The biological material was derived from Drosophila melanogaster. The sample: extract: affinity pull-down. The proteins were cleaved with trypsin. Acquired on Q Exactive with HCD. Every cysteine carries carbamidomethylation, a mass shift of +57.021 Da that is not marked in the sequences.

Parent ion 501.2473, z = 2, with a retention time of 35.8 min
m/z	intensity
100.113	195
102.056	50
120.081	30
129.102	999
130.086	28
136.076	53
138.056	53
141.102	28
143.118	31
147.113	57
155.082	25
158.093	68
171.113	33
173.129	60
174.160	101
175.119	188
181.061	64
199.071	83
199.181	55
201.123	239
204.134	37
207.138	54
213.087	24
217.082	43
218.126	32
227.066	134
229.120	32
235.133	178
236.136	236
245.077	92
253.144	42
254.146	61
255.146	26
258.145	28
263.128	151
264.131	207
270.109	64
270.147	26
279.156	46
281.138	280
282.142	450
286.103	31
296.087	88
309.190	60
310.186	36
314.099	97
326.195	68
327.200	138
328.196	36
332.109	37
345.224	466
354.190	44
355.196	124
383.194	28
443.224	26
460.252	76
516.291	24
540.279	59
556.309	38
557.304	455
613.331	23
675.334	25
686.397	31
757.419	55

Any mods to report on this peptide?
No, none to report.

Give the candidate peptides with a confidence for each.
EDSLPDGLR (secure, 99%)

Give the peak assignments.
y3 (345.22), y5 (557.30), y1 (175.12), b2-H2O (227.07), b3-H2O (314.10), b2 (245.08), y4 (460.25), y1-NH3 (158.09), int PDG (270.11), y5-NH3 (540.28), y7 (757.42), a1 (102.06), y5^2+ (279.16), a2 (217.08), b3 (332.11), y3-NH3 (328.20), int LPDG (383.19), y4-NH3 (443.22)

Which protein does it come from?
Puromycin-sensitive aminopeptidase (Psa-RC, E8NH92), residues 386 to 394; it is shared, with other genes numbering 2.

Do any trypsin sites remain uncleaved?
Count: 0.

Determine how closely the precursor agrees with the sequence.
Referenced to the computed m/z of 501.2485, the error is -2.5 ppm.